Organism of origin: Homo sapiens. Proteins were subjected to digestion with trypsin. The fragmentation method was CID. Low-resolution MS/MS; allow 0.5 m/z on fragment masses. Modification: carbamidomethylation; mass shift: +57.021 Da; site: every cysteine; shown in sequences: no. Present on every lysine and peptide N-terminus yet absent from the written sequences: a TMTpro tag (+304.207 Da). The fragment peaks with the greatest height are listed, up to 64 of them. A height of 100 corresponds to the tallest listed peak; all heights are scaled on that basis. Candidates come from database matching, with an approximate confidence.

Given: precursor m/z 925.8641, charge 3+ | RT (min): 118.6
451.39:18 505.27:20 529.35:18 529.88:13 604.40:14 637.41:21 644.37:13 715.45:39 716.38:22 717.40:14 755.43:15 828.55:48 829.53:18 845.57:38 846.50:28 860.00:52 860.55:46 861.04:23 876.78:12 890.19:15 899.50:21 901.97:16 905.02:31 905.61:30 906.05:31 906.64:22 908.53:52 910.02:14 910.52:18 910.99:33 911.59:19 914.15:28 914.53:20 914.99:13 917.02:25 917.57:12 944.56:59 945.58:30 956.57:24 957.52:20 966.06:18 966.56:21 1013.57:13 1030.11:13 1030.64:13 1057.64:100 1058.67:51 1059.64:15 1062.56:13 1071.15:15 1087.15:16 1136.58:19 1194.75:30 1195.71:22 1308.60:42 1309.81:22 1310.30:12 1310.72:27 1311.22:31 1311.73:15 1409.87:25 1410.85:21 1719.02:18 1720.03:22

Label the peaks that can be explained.
505.27 [y5], 604.40 [y6 +V], 845.57 [y8 +QL], 944.56 [y9 +V], 1194.75 [y11 +HL], 1409.87 [y13 +TN], 755.43 [y14²⁺ +V], 910.99 [y17²⁺ +TPI], 644.37 [b4], 715.45 [b5 +A], 828.55 [b6 +L], 956.57 [b7 +Q], 1030.11 [b17²⁺], 529.35 [y10²⁺ or b8²⁺], 860.00 [y16²⁺ or b14²⁺], 1057.64 [y10 or b8], 1136.58 [b9-H2O or b19²⁺], 1719.02 [y16 or b14], 716.38 [b5 iso1], 829.53 [b6 iso1], 945.58 [y9 iso1], 1195.71 [y11 iso1], 1410.85 [y13 iso1]

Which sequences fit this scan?
GPQGALQTPIVTNHLVQLVTAASR
Match confidence: almost certain, 99%

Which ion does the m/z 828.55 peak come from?
m/z: 828.55 | Ion: b6 | Description: the first 6 residues (GPQGAL), charge 1+

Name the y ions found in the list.
y5, y6, y8, y9, y11, y13, y14 and y17.